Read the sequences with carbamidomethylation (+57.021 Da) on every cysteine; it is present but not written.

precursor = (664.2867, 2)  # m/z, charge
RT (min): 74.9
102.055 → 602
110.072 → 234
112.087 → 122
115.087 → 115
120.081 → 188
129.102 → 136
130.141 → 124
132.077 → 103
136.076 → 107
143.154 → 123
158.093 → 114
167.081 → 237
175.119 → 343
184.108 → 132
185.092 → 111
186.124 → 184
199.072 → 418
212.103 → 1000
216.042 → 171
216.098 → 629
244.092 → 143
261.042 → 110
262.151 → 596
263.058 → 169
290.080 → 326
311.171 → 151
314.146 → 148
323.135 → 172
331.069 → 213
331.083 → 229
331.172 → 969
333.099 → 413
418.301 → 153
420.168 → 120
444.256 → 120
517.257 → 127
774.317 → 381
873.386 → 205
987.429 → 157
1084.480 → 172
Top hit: no confident match

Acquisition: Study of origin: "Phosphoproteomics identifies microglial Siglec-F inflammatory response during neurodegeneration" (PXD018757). Sample source (organism): Mus musculus. Conditions of this sample: method: TMT labelled, phosphopeptide enrichment, LC-MS/MS; extract: phosphotyrosine enrichment. Enzymatic digestion was performed using trypsin. The spectra were recorded with HCD fragmentation.